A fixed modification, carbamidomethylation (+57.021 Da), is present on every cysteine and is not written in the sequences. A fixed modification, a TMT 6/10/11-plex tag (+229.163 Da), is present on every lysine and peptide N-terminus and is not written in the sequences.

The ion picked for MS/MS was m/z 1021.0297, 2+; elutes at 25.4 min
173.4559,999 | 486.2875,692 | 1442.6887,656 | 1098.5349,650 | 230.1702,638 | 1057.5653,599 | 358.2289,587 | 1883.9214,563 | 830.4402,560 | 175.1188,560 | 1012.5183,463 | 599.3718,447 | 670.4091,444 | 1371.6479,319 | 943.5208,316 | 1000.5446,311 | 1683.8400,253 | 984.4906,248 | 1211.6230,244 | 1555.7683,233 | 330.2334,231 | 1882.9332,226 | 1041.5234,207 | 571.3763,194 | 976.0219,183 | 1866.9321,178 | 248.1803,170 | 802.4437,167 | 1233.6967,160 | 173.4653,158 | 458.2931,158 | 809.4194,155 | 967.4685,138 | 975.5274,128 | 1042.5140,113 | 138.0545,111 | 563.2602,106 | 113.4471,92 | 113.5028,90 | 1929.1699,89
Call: QQIACIGGPPNICLDR
Est. probability: 99%
Mods: only the fixed ones | Share of listed intensity explained: 75% | Cleavages seen: 10 of 15 | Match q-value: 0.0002 | Protein match: Signal transducer and activator of transcription 3 (STAT3, P40763) | Position in protein: 247-262 | Taxon: Homo sapiens | Neutral mass: 2040.045 Da | Order not fixed by the main ion series: P9-I12, C13-D15
Assigned peaks: 175.1188 y1, 230.1702 cleaved tag, 330.2334 a1, 358.2289 b1, 458.2931 a2, 486.2875 b2, 563.2602 y4, 571.3763 a3, 599.3718 b3, 670.4091 b4, 802.4437 a5, 830.4402 b5, 943.5208 b6, 967.4685 y8-NH3, 984.4906 y8, 1000.5446 b7, 1012.5183 p-NH3 2+, 1041.5234 y9, 1057.5653 b8, 1098.5349 y10, 1211.6230 y11, 1371.6479 y12, 1442.6887 y13, 1555.7683 y14, 1683.8400 y15, 1866.9321 b15

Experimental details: Organism(s): Homo sapiens. Recorded for this sample: material: sperm from semen; clinical group: normal. Protease for the digest: trypsin. Peptides were fragmented with HCD and the spectra were recorded on Orbitrap Fusion.